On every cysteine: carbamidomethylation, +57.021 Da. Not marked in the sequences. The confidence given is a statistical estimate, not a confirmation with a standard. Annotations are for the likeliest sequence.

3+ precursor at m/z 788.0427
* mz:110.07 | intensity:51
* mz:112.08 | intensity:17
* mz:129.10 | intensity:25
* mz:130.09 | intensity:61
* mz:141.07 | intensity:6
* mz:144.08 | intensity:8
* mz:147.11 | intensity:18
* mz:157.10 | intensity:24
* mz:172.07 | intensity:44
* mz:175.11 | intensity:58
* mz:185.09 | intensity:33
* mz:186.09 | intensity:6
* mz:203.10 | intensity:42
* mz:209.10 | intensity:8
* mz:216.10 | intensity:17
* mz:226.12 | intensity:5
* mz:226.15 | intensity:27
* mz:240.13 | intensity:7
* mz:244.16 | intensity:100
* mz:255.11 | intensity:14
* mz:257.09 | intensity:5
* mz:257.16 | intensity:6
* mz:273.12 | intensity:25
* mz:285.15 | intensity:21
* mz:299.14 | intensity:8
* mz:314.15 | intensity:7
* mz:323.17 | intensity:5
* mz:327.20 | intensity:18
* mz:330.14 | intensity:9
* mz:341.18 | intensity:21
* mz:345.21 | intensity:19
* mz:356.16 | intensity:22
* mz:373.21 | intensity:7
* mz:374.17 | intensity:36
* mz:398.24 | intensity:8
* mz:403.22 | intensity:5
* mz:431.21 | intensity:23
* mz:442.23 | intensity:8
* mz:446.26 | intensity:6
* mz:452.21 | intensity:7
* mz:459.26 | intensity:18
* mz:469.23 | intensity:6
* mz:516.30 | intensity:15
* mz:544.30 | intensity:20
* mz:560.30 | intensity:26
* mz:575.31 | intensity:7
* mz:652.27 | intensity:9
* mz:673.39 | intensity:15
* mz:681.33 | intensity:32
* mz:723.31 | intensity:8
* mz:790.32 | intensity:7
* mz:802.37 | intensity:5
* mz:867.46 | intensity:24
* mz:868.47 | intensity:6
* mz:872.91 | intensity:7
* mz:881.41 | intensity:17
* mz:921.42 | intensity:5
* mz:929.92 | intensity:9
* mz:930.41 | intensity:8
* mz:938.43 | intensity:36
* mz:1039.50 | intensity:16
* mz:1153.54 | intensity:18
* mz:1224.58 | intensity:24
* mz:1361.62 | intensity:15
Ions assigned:
y1	147.11
y2	244.16
y3	345.21
y4	446.26
y5	560.30
y6	673.39
y8	867.46
y10	1039.50
y11	1153.54
y12	1224.58
y13	1361.62
y13 2+	681.33
y16 2+	802.37
y18 2+	881.41
y19 2+	938.43
b2	203.10
b4	374.17
b10	930.41
y1-H2O	129.10
y1-NH3	130.09
y2-H2O	226.15
y3-H2O	327.20
y18-NH3 2+	872.91
y19-NH3 2+	929.92
b2-H2O	185.09
b3-H2O	299.14
b4-H2O	356.16
b5-H2O	469.23
a2	175.11
NG-CO internal	144.08
NG internal	172.07
AN internal	186.09
TN internal	216.10
NGI internal	285.15
GTNG internal	330.14
immonium H	110.07
ID: TTNGINGTNGAHANGDGHINTTPK
Est. probability: 0.99
PTMs: none
Chemical formula: C95H152N34O37
Calculated mass: 2361.1058 Da
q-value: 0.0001
Source protein: inositol-3-phosphate synthase (inl, Q1K6Y9)
Species: Neurospora crassa
Precursor neutral mass: 2361.106 Da
Order taken from the database: N3-G4, G7-T8, N9-G10, G15-D16, G17-H18

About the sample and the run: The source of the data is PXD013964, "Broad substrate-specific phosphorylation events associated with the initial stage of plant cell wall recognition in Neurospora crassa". Source species: Neurospora crassa. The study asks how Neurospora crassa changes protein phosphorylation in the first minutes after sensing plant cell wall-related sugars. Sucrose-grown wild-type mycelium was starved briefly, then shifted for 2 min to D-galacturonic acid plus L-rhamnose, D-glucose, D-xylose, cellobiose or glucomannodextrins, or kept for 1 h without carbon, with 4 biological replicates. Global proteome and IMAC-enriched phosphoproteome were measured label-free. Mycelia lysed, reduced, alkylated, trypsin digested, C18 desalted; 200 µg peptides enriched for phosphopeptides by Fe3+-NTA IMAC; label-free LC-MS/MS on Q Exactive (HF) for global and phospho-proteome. Conditions of this sample: strain: FGSC 2489; genotype: wild type; medium: Vogel's salts, pre-grown on 2% sucrose; treatment: glucomannodextrins; dose: 2 mM; time: 2 minute. Proteolysis: trypsin.